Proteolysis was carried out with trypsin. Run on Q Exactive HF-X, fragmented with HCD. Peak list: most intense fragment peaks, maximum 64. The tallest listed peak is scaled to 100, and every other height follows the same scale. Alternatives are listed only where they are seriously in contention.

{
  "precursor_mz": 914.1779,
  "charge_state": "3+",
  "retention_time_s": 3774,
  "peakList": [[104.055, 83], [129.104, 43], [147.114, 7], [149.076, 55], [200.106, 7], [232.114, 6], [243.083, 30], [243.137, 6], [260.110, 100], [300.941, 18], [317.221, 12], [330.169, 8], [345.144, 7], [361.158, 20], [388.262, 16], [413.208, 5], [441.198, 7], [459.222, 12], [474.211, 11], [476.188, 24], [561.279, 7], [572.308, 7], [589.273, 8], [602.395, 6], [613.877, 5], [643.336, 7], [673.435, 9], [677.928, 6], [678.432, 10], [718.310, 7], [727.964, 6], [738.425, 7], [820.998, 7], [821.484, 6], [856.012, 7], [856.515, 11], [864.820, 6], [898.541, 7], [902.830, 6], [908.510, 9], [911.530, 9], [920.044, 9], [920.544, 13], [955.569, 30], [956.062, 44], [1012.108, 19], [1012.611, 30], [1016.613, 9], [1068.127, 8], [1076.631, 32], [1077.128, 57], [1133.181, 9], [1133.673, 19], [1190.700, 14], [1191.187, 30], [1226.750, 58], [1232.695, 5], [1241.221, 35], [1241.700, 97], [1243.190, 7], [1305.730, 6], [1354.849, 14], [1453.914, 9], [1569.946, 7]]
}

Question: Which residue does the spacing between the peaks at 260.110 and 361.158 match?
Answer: A difference of 101.048 is observed; it matches threonine (T), residue mass 101.048.

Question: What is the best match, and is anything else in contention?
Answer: MQTDIEIAQAADVKPITEIATIAGLK (99%)

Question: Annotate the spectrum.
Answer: 147.114 = y1, 317.221 = y3, 388.262 = y4, 602.395 = y6, 673.435 = y7, 1016.613 = y10, 1226.750 = y12, 613.877 = y12 2+, 1354.849 = y13, 677.928 = y13 2+, 1453.914 = y14, 856.012 = y17 2+, 920.044 = y18 2+, 955.569 = y19 2+, 1012.108 = y20 2+, 1076.631 = y21 2+, 1133.181 = y22 2+, 1241.221 = y24 2+, 260.110 = b2, 361.158 = b3, 476.188 = b4, 589.273 = b5, 718.310 = b6, 129.104 = y1-H2O, 898.541 = y9-NH3, 911.530 = y18-NH3 2+, 1232.695 = y24-NH3 2+, 243.083 = b2-NH3, 232.114 = a2, 561.279 = a5, 908.510 = parent-NH3 3+, 200.106 = int(AQ), 243.137 = int(IE), 330.169 = int(TDI), 345.144 = int(QTD), 104.055 = imm. M, 856.515 = y17 2+ isotope, 920.544 = y18 2+ isotope, 956.062 = y19 2+ isotope, 1012.611 = y20 2+ isotope, 1077.128 = y21 2+ isotope

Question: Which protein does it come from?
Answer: Formate--tetrahydrofolate ligase (fhs, A0A9Q3SWL8, Leuconostoc gasicomitatum), residues 1 to 26.